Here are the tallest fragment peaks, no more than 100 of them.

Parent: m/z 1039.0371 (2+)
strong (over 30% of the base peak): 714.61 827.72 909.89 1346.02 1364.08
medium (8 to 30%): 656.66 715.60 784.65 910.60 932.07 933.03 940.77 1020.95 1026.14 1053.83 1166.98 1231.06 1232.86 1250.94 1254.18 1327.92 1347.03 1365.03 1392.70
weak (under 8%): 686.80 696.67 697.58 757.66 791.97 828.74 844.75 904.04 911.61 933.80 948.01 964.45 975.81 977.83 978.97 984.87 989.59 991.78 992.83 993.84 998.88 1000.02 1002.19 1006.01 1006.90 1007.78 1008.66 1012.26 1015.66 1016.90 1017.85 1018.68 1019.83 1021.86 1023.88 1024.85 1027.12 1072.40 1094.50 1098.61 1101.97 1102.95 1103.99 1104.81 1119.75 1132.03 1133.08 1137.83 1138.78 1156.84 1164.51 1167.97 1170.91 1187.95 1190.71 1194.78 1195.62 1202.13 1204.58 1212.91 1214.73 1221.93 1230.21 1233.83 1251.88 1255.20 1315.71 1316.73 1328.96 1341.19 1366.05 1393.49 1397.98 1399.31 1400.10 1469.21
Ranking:
1. FSMQDAGSSLLLIPGLEGNK	99%
PTMs: none
Elemental formula: C91H149N23O30S
Share of listed intensity explained: 42%
Bonds covered: 7 of 19
From protein: 4-coumarate--CoA ligase (SELMODRAFT_170181, D8RCC2)
Organism: Selaginella moellendorffii
Residues whose order the peaks leave open: F1-A6, G7-S8, P14-K20
Assignments:
714.61  y7
715.60  y7 M+1
827.72  y8
828.74  y8 M+1
940.77  y9
1053.83  y10
1119.75  b11-H2O
1137.83  b11
1138.78  b11 M+1
1166.98  y11
1167.97  y11 M+1
1232.86  b12-H2O
1250.94  b12
1251.88  b12 M+1
1254.18  y12
1255.20  y12 M+1
1346.02  b13-H2O
1347.03  b13-H2O M+1
1364.08  b13
1365.03  b13 M+1
1397.98  y14

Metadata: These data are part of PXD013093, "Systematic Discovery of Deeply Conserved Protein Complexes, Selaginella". Sample source (organism): Selaginella moellendorffii. enzyme=trypsin. Spectra from Orbitrap Fusion Lumos. Fragment m/z values are accurate only to about 0.5.